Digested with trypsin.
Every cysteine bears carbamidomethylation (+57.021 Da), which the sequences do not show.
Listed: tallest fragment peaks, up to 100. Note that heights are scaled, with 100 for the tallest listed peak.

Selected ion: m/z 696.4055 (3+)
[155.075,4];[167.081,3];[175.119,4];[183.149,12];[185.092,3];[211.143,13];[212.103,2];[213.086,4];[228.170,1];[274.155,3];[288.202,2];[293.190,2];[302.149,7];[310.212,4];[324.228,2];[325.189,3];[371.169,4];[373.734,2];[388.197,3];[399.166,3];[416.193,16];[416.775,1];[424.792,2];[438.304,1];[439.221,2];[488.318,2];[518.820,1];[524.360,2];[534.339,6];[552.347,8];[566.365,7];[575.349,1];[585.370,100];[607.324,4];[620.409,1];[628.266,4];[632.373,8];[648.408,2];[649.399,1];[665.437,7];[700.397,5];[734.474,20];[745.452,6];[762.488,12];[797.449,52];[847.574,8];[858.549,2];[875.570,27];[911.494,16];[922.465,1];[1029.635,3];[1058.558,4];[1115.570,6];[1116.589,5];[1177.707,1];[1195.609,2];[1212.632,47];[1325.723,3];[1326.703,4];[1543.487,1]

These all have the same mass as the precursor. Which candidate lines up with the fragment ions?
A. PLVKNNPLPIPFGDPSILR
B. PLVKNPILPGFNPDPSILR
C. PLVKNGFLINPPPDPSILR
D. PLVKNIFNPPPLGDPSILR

Answer: B
A count of matched b and y ions gives 10 for A, 20 for B, 11 for C and 11 for D.

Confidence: 0.99
Explained peaks: 175.119 is y1, 288.202 is y2, 488.318 is y4, 585.370 is y5, 293.190 is y5(2+), 700.397 is y6, 797.449 is y7, 911.494 is y8, 1058.558 is y9, 1115.570 is y10, 1212.632 is y11, 1325.723 is y12, 211.143 is b2, 310.212 is b3, 438.304 is b4, 552.347 is b5, 649.399 is b6, 762.488 is b7, 875.570 is b8, 1029.635 is b10, 1195.609 is y11-17, 534.339 is b5-18, 632.373 is b6-17, 745.452 is b7-17, 858.549 is b8-17, 183.149 is a2, 847.574 is a8, 167.081 is int. PS-18, 185.092 is int. PS, 212.103 is int. NP, 213.086 is int. PD, 228.170 is int. VK, 302.149 is int. PGF, 324.228 is int. PIL, 416.193 is int. PGFN, 628.266 is int. PGFNPD